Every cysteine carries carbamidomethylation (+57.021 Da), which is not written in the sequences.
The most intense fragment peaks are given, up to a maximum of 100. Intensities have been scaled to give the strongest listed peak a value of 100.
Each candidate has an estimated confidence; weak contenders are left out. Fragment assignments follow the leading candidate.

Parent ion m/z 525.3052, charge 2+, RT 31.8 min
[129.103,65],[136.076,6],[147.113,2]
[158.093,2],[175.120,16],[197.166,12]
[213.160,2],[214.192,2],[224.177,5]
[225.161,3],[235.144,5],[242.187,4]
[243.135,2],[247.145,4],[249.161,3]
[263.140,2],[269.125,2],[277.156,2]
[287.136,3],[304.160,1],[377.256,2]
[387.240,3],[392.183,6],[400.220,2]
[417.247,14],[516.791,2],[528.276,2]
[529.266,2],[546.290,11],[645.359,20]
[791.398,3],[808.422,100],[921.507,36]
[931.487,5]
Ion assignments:
- y1, 175.12
- y2, 304.16
- y3, 417.25
- y4, 546.29
- y5, 645.36
- y6, 808.42
- y7, 921.51
- b2, 242.19
- y1-NH3, 158.09
- y2-NH3, 287.14
- y3-NH3, 400.22
- y4-H2O, 528.28
- y4-NH3, 529.27
- y6-NH3, 791.40
- b2-H2O, 224.18
- b2-NH3, 225.16
- b3-H2O, 387.24
- a2, 214.19
- a3, 377.26
- prec-NH3^2, 516.79
- YV-CO internal, 235.14
- EI internal, 243.14
- IY-CO internal, 249.16
- YV internal, 263.14
- IY internal, 277.16
- YVE internal, 392.18
- immonium Y, 136.08
Candidate sequences:
- KIYVEIER - high, 99%
Modifications: none
Molecular formula: C48H80N12O14
Taxon: Homo sapiens
Measured neutral mass: 1048.596 Da
Residues the ladder does not order: none

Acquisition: Source organism: Homo sapiens. Acquired with HCD fragmentation.